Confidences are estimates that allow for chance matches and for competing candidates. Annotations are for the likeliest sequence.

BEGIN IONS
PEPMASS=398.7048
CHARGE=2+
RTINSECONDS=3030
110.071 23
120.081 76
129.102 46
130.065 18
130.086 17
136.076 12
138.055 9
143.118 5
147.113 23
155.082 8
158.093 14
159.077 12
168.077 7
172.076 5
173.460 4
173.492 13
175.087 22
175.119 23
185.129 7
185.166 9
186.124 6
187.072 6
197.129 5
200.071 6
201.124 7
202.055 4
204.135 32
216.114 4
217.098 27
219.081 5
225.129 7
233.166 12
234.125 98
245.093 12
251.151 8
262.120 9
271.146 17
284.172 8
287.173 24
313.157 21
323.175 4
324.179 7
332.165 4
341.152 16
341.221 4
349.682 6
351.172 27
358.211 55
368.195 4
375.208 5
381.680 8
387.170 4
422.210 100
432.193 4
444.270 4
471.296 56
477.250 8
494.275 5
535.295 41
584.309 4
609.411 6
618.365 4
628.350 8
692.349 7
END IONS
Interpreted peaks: 120.081 Imm-F | 129.102 y1-H2O | 130.086 y1-NH3 | 147.113 y1 | 185.129 int IA | 186.124 y2-H2O | 204.135 y2 | 219.081 int AM(ox) | 234.125 a2 | 245.093 b2-NH3 | 262.120 b2 | 287.173 y3-CH4SO | 332.165 int IAM(ox) | 351.172 y3 | 358.211 y4-CH4SO | 375.208 b3 | 422.210 y4 | 471.296 y5-CH4SO | 535.295 y5 | 618.365 y6-CH4SO
Top candidate: NFIAM(ox)GK
Match probability: 99%
Mods: oxidation on M5; Calculated monoisotopic mass: 795.3949 Da; Mass error: +0.2 ppm; Explained intensity: 61%; Bonds covered: 5 of 6; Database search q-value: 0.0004; Protein match: BAR/IMD domain-containing adapter protein 2 (BAIAP2, Q9UQB8); Residues the ladder does not order: N1-F2

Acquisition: Species: Homo sapiens. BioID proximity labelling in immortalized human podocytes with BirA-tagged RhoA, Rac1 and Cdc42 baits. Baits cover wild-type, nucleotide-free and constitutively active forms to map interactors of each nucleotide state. Conditions of this sample: material: immortalized podocytes, streptavidin pulldown; treatment: BioID bait Rac1; genotype: wild type. Cleavage enzyme: trypsin. Measured on Orbitrap Fusion.